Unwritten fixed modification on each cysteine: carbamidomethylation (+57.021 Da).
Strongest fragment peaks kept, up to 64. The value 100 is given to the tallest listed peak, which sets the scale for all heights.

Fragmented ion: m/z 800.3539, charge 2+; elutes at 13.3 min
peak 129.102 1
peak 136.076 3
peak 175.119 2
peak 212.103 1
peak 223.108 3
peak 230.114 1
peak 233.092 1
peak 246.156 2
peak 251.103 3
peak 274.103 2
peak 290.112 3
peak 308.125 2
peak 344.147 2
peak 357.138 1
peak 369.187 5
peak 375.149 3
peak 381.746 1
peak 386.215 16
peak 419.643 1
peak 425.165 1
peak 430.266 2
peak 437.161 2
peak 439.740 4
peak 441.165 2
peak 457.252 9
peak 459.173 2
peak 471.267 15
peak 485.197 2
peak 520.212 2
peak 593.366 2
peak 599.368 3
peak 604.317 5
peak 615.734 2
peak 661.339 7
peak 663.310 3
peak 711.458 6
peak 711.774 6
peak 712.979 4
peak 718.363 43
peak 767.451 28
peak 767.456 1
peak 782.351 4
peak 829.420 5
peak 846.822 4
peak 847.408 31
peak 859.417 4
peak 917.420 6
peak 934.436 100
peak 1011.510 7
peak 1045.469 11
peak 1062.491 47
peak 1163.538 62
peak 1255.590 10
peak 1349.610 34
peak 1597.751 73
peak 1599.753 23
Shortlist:
- YSGETQSEGGFAPNR | 99%
Mods: none
Molecular formula: C67H98N20O26
Precursor error: -1.8 ppm
Share of listed intensity explained: 65%
Bond coverage: 12 of 14
From protein: Oxygen-evolving enhancer protein 2, chloroplastic (PSBP, P11471)
Location: 150-164
Taxon: Chlamydomonas reinhardtii
Termini: one end was not made by the enzyme
Assigned peaks:
peak 129.102 1 (none)
peak 136.076 3 (Imm-Y)
peak 175.119 2 (y1)
peak 212.103 1 (PN internal)
peak 223.108 3 (a2)
peak 230.114 1 (TQ internal)
peak 233.092 1 (b2-H2O)
peak 246.156 2 (none)
peak 251.103 3 (b2)
peak 274.103 2 (SGE internal)
peak 290.112 3 (b3-H2O)
peak 308.125 2 (b3)
peak 344.147 2 (none)
peak 357.138 1 (none)
peak 369.187 5 (y3-NH3)
peak 375.149 3 (SGET internal)
peak 381.746 1 (none)
peak 386.215 16 (y3)
peak 419.643 1 (none)
peak 425.165 1 (none)
peak 430.266 2 (none)
peak 437.161 2 (b4)
peak 439.740 4 (none)
peak 441.165 2 (none)
peak 457.252 9 (y4)
peak 459.173 2 (none)
peak 471.267 15 (none)
peak 485.197 2 (none)
peak 520.212 2 (b5-H2O)
peak 593.366 2 (none)
peak 599.368 3 (none)
peak 604.317 5 (y5)
peak 615.734 2 (none)
peak 661.339 7 (y6)
peak 663.310 3 (none)
peak 711.458 6 (none)
peak 711.774 6 (none)
peak 712.979 4 (none)
peak 718.363 43 (y7)
peak 767.451 28 (none)
peak 767.456 1 (none)
peak 782.351 4 (none)
peak 829.420 5 (none)
peak 846.822 4 (none)
peak 847.408 31 (y8)
peak 859.417 4 (none)
peak 917.420 6 (y9-NH3)
peak 934.436 100 (y9)
peak 1011.510 7 (none)
peak 1045.469 11 (y10-NH3)
peak 1062.491 47 (y10)
peak 1163.538 62 (y11)
peak 1255.590 10 (none)
peak 1349.610 34 (y13)
peak 1597.751 73 (none)
peak 1599.753 23 (none)

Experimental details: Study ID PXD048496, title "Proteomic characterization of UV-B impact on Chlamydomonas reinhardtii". Sample origin: Chlamydomonas reinhardtii. Sample details: material: cells, membrane-enriched pellet; treatment: UV-B; time: 16 h; medium: High Salt Medium. Digestion was done with trypsin. Acquisition was done on Q Exactive HF.